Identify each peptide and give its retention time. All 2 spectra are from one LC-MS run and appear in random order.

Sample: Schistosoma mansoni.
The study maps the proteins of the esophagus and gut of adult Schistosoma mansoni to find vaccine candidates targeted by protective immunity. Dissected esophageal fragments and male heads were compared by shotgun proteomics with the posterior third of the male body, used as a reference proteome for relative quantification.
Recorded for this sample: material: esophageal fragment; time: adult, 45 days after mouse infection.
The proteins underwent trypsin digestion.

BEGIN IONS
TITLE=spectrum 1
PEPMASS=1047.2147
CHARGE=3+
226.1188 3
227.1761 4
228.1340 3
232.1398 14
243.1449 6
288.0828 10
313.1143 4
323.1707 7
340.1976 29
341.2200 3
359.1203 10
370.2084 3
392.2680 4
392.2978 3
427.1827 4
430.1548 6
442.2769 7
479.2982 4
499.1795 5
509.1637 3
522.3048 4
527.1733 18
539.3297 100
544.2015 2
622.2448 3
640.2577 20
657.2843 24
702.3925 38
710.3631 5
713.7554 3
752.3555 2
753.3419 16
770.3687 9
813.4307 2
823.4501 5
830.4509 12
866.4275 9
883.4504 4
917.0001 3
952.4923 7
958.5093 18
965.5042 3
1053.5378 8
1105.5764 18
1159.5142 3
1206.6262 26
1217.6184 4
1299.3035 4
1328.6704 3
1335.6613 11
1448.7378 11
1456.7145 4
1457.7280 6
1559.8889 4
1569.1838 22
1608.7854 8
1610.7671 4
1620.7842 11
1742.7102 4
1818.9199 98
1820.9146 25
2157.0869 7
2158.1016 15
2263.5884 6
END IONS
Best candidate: N[Deamidated]GDAANILLVPNKPLC[Carbamidomethyl]LETFQQYPPLGR
Probability correct: 0.90
Peak annotations: {"y5": 539.3297, "y15": 1818.9199, "y6": 702.3925, "int PNK": 340.1976, "y10": 1206.6262, "b7": 657.2843, "b7-NH3": 640.2577, "y9": 1105.5764, "b6-NH3": 527.1733, "y8": 958.5093, "b8-NH3": 753.3419, "y18": 2158.1016, "y2": 232.1398, "y7": 830.4509, "y11": 1335.6613, "y12": 1448.7378, "b3": 288.0828, "b4": 359.1203, "b8": 770.3687, "b9-NH3": 866.4275, "y13": 1608.7854, "y4": 442.2769, "int NK": 243.1449, "b5": 430.1548, "int PNKPLC[Carbamidomethyl]": 710.3631, "y5-NH3": 522.3048, "int IL": 227.1761, "b9": 883.4504, "int NI": 228.1340, "int NIL": 341.2200, "int AANI": 370.2084, "b8-H2O": 752.3555, "b6": 544.2015, "y7-NH3": 813.4307}
Retention time: 75.5 min

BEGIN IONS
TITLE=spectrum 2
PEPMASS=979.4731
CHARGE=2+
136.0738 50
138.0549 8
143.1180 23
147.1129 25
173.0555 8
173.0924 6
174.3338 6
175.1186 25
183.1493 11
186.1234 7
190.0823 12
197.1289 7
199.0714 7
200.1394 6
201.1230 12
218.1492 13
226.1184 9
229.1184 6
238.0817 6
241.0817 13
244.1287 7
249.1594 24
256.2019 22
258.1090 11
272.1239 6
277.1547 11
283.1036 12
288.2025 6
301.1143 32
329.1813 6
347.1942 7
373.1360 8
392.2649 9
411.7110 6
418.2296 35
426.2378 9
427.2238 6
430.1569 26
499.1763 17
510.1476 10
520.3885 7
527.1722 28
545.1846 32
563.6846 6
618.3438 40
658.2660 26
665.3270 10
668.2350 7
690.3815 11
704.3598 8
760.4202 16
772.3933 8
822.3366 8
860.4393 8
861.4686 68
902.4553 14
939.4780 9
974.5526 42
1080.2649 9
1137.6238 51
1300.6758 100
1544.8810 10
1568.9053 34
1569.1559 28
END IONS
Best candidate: N[Deamidated]GQEDIYYLTAASIAEAK
Probability correct: 0.98
Peak annotations: {"y12": 1300.6758, "y9": 861.4686, "y11": 1137.6238, "Y immonium": 136.0738, "y10": 974.5526, "y6": 618.3438, "y4": 418.2296, "b5": 545.1846, "b3": 301.1143, "b5-H2O": 527.1722, "b6": 658.2660, "b4": 430.1569, "y1": 147.1129, "int IY-CO": 249.1594, "y8": 760.4202, "y2": 218.1492, "y2-NH3": 201.1230, "b3-H2O": 283.1036, "int QE": 258.1090, "int IY": 277.1547, "int TAA-H2O": 226.1184, "b2": 173.0555, "int QED": 373.1360, "y3": 347.1942, "int TAA": 244.1287, "int AEA": 272.1239, "y2-H2O": 200.1394, "int TA": 173.0924, "y3-H2O": 329.1813, "int DI": 229.1184}
Retention time: 74.2 min